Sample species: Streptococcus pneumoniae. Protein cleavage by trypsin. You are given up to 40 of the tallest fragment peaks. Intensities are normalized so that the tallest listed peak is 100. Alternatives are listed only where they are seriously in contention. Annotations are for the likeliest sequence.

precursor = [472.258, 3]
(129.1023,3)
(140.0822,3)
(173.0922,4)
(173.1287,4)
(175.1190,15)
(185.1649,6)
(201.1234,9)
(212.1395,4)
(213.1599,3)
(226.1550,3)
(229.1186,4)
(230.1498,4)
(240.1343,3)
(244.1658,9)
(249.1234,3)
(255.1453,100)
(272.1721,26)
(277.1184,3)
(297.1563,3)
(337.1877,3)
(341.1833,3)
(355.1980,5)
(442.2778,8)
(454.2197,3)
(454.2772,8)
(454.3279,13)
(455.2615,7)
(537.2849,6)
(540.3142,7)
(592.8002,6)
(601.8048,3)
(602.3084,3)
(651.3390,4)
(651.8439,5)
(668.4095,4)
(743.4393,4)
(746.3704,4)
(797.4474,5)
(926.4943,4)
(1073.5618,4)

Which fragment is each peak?
mz,ion
244.1658,y2
540.3142,y5
668.4095,y6
797.4474,y7
926.4943,y8
1073.5618,y9
537.2849,y9²⁺
601.8048,y10²⁺
651.3390,y11²⁺
213.1599,b2
129.1023,y1-H2O
226.1550,y2-H2O
355.1980,y3-NH3
592.8002,y10-H2O²⁺
185.1649,a2
297.1563,int. PAQ
602.3084,y10²⁺ M+1
651.8439,y11²⁺ M+1

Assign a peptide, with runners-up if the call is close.
IVEFEEKPAQPK
Match probability: 99%

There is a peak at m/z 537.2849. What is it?
The ion y9²⁺ gives the peak at m/z 537.2849; it corresponds to the last 9 residues (FEEKPAQPK), charge 2+.